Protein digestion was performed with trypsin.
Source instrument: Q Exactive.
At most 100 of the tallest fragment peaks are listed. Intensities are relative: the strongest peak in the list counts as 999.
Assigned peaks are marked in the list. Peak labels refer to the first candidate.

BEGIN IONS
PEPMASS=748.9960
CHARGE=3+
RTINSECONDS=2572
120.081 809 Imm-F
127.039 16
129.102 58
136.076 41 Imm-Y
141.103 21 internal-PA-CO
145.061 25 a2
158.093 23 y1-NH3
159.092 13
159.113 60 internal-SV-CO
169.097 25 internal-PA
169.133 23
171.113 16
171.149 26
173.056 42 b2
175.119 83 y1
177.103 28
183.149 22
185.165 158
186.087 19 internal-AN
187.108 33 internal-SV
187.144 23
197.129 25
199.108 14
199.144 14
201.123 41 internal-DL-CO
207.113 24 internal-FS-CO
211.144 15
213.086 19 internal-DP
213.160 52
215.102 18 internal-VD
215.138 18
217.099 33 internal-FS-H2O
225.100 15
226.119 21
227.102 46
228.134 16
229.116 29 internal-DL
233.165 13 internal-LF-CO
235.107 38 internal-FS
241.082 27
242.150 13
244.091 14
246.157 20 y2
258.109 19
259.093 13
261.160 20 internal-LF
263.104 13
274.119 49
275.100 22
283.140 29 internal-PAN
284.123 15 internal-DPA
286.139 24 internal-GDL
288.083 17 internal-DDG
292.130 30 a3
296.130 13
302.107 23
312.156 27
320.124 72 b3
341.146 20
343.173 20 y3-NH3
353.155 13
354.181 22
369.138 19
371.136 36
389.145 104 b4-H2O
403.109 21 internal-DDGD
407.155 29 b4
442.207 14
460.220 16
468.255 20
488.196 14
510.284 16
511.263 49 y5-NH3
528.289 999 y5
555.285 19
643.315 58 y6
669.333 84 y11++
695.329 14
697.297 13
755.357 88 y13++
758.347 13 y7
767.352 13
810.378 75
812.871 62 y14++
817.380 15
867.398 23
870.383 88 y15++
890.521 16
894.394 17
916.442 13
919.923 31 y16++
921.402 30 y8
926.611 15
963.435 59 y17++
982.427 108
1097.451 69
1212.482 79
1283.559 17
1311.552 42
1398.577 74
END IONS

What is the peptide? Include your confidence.
1. DGFSVDDGDLFRYDDPANAR	99%

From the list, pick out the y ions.
y1, y2, y5, y6, y7, y8, y11, y13, y14, y15, y16 and y17.

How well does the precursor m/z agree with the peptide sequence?
Referenced to the computed m/z of 748.9979, the error is -2.6 ppm.